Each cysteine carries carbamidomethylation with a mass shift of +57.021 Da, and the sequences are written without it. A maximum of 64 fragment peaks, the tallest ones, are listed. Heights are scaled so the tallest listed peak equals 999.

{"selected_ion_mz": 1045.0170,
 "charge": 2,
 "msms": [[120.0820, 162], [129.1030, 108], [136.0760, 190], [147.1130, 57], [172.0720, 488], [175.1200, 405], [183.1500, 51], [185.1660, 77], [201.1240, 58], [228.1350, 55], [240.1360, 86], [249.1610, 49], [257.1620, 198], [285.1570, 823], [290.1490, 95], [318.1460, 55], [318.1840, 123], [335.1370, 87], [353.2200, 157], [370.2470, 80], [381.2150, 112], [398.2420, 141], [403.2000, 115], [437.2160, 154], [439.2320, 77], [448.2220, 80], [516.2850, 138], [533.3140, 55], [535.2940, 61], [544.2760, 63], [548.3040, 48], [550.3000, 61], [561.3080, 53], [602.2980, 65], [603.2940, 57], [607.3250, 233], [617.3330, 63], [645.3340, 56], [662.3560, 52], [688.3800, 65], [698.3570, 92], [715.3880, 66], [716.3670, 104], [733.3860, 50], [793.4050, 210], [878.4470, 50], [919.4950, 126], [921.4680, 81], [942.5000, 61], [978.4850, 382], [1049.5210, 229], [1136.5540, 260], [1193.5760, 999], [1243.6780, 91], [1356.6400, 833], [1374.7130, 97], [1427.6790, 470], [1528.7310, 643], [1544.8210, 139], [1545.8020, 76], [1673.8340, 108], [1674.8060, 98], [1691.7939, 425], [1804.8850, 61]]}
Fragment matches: y1 at 175.1200, y2 at 290.1490, y3 at 437.2160, y4 at 550.3000, y5 at 607.3250, y6 at 793.4050, y7 at 921.4680, y8 at 978.4850, y9 at 1049.5210, y10 at 1136.5540, y11 at 1193.5760, y12 at 1356.6400, y13 at 1427.6790, y14 at 1528.7310, y15 at 1691.7939, y16 at 1804.8850, b2 at 172.0720, b3 at 285.1570, b4 at 398.2420, b5 at 561.3080, b6 at 662.3560, b7 at 733.3860, b4-NH3 at 381.2150, b5-NH3 at 544.2760, b6-NH3 at 645.3340, b7-H2O at 715.3880, b7-NH3 at 716.3670, b8-H2O at 878.4470, a3 at 257.1620, a4 at 370.2470, a5 at 533.3140, int NL at 228.1350, int GLF at 318.1840, imm. F at 120.0820, imm. Y at 136.0760
Sequence: GNLLYTAYGSAGQWGLFDR, probability 0.99
Molecular formula: C96H137N25O28
Monoisotopic mass: 2088.0065 Da
Precursor mass error: +6.2 ppm
Explained intensity: 78%
Backbone bonds with an ion: 17 of 18
Measured neutral mass: 2088.019 Da
Residues whose order the peaks leave open: G1-N2

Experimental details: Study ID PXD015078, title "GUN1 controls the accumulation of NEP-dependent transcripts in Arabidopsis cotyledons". Species: Arabidopsis thaliana. Experimental condition: strain: Col-0; genotype: wild type; material: seedlings (cotyledons); treatment: none (no lincomycin); time: 6 days after sowing; extract: soluble protein fraction. The protease used was trypsin. Instrument | Q Exactive.